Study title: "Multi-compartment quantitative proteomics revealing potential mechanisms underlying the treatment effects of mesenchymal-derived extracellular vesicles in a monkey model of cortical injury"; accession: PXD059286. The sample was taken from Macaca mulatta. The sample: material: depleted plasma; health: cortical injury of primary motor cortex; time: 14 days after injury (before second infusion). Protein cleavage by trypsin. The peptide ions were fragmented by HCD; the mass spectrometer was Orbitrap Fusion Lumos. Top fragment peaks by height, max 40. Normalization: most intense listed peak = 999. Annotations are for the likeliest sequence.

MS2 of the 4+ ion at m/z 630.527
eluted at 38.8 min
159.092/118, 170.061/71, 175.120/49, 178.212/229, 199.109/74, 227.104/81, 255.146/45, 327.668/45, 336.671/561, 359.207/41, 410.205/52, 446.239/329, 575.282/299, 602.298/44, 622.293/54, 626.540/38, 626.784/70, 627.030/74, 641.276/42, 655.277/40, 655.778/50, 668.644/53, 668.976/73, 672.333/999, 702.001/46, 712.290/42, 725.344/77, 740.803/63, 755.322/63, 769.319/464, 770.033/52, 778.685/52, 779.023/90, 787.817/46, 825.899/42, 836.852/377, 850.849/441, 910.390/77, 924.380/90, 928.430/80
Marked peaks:
ion	m/z
y1	175.120
int. PE-CO	199.109
int. PE	227.104
y2-NH3	255.146
y6-H2O^2	327.668
y6^2	336.671
y3	359.207
y7^2	410.205
y4	446.239
y5	575.282
b11^2	655.277
b11^2 iso1	655.778
y6	672.333
b13^2	712.290
b14^2	740.803
b15^2	769.319
b16^2	850.849
b17^2	924.380
Putative IDs: {"VTGC[Carbamidomethyl]NTEHHC[Carbamidomethyl]IGGGGYFPESSPR": "high"}
Theoretical neutral mass: 2518.0754 Da; Backbone bonds with an ion: 10 of 22; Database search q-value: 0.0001; Protein match: Fibrinogen C-terminal domain-containing protein (EGK_01516, G7ME81); Position in protein: 256-278; Neutral mass: 2518.079 Da; Residues the ladder does not order: V1-I11, S21-P22